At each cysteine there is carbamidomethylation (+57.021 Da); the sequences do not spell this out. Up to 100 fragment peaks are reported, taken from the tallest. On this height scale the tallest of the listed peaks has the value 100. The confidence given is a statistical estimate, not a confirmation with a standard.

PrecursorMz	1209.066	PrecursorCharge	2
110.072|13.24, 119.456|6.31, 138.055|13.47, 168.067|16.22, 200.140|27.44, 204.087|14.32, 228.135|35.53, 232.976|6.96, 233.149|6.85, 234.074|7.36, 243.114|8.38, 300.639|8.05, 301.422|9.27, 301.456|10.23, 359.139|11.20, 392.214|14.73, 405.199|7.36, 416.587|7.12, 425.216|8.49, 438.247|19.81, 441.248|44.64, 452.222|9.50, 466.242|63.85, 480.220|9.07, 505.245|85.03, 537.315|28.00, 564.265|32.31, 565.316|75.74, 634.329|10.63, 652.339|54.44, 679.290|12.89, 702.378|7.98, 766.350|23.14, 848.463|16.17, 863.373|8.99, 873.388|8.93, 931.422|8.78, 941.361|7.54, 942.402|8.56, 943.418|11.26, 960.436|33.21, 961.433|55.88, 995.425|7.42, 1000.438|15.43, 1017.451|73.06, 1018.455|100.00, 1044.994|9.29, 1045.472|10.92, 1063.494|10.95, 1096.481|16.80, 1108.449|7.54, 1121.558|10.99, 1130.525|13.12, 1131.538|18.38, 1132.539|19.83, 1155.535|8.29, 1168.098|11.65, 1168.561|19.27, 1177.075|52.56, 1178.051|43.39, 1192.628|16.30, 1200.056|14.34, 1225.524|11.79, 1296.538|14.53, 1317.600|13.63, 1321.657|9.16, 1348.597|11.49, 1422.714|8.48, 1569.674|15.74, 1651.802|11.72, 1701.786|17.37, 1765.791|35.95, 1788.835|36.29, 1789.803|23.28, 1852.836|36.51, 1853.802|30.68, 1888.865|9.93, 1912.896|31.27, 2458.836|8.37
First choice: INTHVSPVCLAETNDNFPGGM[Oxidation]K, 98%
Modified residues: oxidation on M21
Molecular formula: C102H161N29O35S2
Intensity explained: 53%
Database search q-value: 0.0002
Observed mass: 2416.117 Da
Order taken from the database: I1-N2, P7-V8, C9-L10, N14-D15, P18-K22
Fragment annotation: {"505.245": "y5", "565.316": "b5", "466.242": "b4", "652.339": "b6", "1177.075": "parent-CH4SO++", "441.248": "y5-CH4SO", "1852.836": "y17", "1788.835": "y17-CH4SO", "1765.791": "b16", "228.135": "b2", "1912.896": "b17", "537.315": "a5", "200.140": "a2", "766.350": "y7", "438.247": "a4", "1701.786": "y16-CH4SO", "1096.481": "y10", "1192.628": "b11", "848.463": "b8", "1569.674": "y14", "1296.538": "y12", "1200.056": "parent-H2O++", "110.072": "imm H", "1225.524": "y11", "1651.802": "b15", "359.139": "int. PGGM[Oxidation]", "1121.558": "b10", "634.329": "b6-H2O", "1044.994": "y19++", "1321.657": "b12", "863.373": "y8-H2O", "425.216": "int. THVS", "1422.714": "b13", "995.425": "y9"}

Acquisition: organism=Danio rerio. Recorded for this sample: material: gastrointestinal tract. The protease used was trypsin. Data were collected with HCD fragmentation on Q Exactive HF.